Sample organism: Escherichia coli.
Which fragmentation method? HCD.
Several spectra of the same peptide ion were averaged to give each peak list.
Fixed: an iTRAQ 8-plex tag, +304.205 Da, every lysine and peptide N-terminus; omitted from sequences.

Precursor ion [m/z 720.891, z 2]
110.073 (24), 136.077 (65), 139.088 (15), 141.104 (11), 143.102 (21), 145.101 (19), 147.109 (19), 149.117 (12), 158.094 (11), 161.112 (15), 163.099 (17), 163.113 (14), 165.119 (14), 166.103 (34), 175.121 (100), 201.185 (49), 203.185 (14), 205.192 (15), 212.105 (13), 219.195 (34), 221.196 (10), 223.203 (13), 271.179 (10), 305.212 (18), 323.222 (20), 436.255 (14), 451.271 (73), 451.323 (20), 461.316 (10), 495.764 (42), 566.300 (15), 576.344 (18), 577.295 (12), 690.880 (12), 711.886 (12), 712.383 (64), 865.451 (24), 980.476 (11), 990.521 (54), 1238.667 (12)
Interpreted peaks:
  175.121 y1
  451.271 y3
  566.300 y4
  865.451 y7
  980.476 y8
  461.316 b1
  576.344 b2
  990.521 b6
  495.764 b6 2+
  577.295 b7 2+
  158.094 y1-NH3
  271.179 y2-NH3
  711.886 parent-H2O 2+
  712.383 parent-NH3 2+
  136.077 immonium Y
  305.212 whole tag
Call: RDGLEDYIR, probability 0.99
PTMs: only the fixed ones; Calculated mass: 1439.7675 Da; Matched intensity: 55%; Bonds covered: 6 of 8; Protein: Glycerol kinase (glpK, P0A6F3); Location: 118-126; Stretches of unproven order: G3-E5